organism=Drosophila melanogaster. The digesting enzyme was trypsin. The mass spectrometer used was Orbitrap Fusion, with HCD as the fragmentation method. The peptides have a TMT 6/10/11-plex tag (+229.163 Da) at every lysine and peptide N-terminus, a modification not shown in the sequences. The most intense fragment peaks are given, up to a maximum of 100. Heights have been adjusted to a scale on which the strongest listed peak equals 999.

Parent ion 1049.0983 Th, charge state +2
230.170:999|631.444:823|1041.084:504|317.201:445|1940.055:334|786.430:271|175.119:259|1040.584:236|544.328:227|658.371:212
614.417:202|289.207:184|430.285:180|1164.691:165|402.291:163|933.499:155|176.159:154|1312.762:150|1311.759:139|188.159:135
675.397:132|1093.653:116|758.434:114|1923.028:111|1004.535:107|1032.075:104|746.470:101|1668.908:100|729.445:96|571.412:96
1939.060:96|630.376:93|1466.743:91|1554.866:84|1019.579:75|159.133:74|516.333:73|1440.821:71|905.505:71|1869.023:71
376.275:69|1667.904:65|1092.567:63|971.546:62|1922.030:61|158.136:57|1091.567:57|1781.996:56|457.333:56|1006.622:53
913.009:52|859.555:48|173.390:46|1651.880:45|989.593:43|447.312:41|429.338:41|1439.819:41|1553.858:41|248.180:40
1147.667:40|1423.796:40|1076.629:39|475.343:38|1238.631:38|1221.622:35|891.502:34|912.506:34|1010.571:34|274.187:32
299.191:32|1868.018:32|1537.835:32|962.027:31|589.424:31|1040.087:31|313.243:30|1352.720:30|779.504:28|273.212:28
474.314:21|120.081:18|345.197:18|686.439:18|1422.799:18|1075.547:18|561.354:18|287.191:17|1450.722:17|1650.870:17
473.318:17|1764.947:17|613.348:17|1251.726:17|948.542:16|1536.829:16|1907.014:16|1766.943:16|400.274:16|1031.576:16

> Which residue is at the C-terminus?
R, that is, arginine.

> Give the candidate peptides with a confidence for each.
* SLNNQFASFIDKVR [99%]

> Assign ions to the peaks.
230.170: intact tag, 631.444: y3, 1041.084: parent-NH3++ M+1, 317.201: b1, 786.430: b5, 175.119: y1, 1040.584: parent-NH3++, 544.328: b3, 658.371: b4, 614.417: y3-NH3, 289.207: a1, 430.285: b2, 1164.691: y8, 402.291: a2, 933.499: b6, 1312.762: y9 M+1, 1311.759: y9, 1093.653: y7, 758.434: a5, 1004.535: b7, 746.470: y4, 1668.908: y12 M+1, 729.445: y4-NH3, 630.376: a4, 1466.743: b11, 516.333: a3, 905.505: a6, 1667.904: y12, 1092.567: b8 M+1, 1091.567: b8, 457.333: internal KV, 1006.622: y6, 913.009: b12++ M+1, 859.555: y5, 989.593: y6-NH3, 429.338: internal KV-CO, 1439.819: y10, 1553.858: y11, 1147.667: y8-NH3, 1076.629: y7-NH3, 1238.631: b9, 912.506: b12++, 274.187: y2, 1040.087: parent-H2O++, 120.081: imm. F, 1422.799: y10-NH3, 1650.870: y12-NH3, 1536.829: y11-NH3

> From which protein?
Keratin, type II cytoskeletal 1 (KRT1, P04264, Homo sapiens), residues 186 to 199.

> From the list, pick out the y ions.
y1, y2, y3, y4, y5, y6, y7, y8, y9, y10, y11 and y12.

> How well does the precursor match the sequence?
The expected m/z is 1049.0965, making the error +1.7 ppm.